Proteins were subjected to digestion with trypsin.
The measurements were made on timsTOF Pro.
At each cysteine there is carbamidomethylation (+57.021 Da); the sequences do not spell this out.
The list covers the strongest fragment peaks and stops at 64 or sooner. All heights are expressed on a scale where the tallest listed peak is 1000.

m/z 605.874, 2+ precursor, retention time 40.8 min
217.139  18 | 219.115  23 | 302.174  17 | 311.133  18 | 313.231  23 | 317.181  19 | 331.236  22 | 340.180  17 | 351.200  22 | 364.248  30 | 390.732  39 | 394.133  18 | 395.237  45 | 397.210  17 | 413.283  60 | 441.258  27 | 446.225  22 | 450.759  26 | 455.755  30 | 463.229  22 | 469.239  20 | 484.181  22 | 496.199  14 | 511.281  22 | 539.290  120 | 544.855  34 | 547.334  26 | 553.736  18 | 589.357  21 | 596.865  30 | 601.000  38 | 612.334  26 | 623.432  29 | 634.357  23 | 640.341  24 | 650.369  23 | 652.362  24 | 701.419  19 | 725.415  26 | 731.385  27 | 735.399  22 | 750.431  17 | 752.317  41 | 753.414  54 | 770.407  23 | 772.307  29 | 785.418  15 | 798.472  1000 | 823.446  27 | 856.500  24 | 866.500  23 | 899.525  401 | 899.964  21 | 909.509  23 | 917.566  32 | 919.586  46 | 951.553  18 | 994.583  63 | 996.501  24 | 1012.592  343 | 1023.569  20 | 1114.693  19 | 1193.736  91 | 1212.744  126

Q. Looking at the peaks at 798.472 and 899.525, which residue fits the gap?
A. Between the peaks lies a gap of 101.053, matching threonine (T), for which the residue mass is 101.048.

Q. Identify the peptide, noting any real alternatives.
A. VVLTPLEQAIK [0.99]

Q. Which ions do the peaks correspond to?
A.
y7 798.47
y8 899.53
y9 1012.59
y9-H2O 994.58
b4 413.28
y7-H2O(2+) 390.73
parent-H2O(2+) 596.87
y8-H2O(2+) 441.26
y10-H2O(2+) 547.33
y3 331.24
y6 701.42
b9 951.55

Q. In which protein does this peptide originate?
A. ATP-dependent 6-phosphofructokinase (pfkA, A5FB25), residues 300 to 310.

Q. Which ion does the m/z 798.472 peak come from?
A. What appears at m/z 798.472 is y7, namely the last 7 residues (PLEQAIK), charge 1+.